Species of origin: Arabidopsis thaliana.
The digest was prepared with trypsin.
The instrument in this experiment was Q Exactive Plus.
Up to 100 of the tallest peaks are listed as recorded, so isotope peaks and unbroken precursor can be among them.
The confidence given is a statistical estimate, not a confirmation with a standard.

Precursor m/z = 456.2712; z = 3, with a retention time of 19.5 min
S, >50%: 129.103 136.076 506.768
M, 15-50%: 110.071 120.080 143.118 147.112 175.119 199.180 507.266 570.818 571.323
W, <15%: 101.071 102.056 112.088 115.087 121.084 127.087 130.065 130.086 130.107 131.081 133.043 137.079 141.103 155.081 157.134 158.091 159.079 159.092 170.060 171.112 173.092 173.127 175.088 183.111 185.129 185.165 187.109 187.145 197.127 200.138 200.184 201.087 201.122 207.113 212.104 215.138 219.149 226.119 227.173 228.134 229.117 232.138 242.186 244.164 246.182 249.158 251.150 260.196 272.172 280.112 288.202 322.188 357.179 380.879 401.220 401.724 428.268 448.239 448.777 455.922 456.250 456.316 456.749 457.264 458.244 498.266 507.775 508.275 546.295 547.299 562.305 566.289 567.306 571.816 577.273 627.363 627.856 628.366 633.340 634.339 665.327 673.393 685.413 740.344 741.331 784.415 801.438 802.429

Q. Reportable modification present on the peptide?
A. No, none.

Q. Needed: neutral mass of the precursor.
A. 1365.792 Da = 3 × (m/z − 1.00728).

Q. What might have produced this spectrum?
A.
1. ILKPNPFERPR, probability 0.99

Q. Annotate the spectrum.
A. y1 +R 175.12 | y2 +P 272.17 | y3 +R 428.27 | y6 +PFE 801.44 | y6²⁺ 401.22 | y7²⁺ +N 458.24 | y8²⁺ +P 506.77 | y9²⁺ +K 570.82 | y9³⁺ 380.88 | y10²⁺ +L 627.36 | b2 +IL 227.17 | y1-NH3 158.09 | y6-NH3 784.42 | y8-NH3²⁺ 498.27 | y9-NH3²⁺ 562.31 | a2 199.18 | immonium E 102.06 | immonium R-NH3 112.09 | immonium F 120.08 | immonium F M+1 121.08 | a2 M+1 200.18 | y6²⁺ M+1 401.72 | y8²⁺ M+1 507.27 | y9²⁺ M+1 571.32